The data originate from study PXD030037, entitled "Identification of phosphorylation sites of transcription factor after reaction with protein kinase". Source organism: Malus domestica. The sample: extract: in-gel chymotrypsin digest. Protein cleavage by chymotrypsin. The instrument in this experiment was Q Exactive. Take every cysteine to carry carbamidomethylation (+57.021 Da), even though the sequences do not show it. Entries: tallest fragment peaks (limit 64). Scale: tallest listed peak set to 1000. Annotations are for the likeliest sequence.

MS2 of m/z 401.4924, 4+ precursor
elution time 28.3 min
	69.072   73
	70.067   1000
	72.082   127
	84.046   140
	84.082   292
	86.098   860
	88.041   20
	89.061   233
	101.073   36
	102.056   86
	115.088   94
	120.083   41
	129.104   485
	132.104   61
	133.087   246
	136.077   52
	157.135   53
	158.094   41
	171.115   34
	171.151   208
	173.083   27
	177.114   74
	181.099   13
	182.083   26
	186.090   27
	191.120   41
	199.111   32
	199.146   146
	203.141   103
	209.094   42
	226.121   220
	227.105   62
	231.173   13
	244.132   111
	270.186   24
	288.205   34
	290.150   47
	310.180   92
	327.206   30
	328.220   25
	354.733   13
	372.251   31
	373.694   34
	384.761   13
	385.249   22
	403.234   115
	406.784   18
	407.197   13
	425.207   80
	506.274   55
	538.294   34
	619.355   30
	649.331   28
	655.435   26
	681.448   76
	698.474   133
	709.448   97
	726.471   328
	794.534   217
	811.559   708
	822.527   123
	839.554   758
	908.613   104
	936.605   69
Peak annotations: 182.08 (y1 +Y) | 310.18 (y2 +K) | 425.21 (y3 +D) | 538.29 (y4 +I) | 129.10 (b2++ +KK) | 655.44 (b5 +RIE) | 328.22 (b5++) | 726.47 (b6 +A) | 839.55 (b7 +I) | 936.61 (b8 +P) | 407.20 (y3-H2O) | 649.33 (y5-NH3) | 373.69 (y6-NH3++) | 709.45 (b6-NH3) | 354.73 (b6-H2O++) | 822.53 (b7-NH3) | 698.47 (a6) | 811.56 (a7) | 908.61 (a8) | 226.12 (internal PQ) | 244.13 (internal DK) | 70.07 (imm P) | 84.05 (imm E-H2O) | 84.08 (imm K-NH3) | 86.10 (imm L/I) | 88.04 (imm D) | 101.07 (imm Q) | 102.06 (imm E) | 136.08 (imm Y)
Candidates, best first: {"KKRIEAIPQIDKY isolated at M+1": 0.55, "KKRIEAIPQ(deam)IDKY": 0.35}
Either deamidation, or the instrument picked a heavier isotope.
Source protein: Glutathione S-transferase class-mu 26 kDa isozyme (P08515)
Taxon: Schistosoma japonicum
Measured neutral mass: 1601.940 Da (M+1 peak)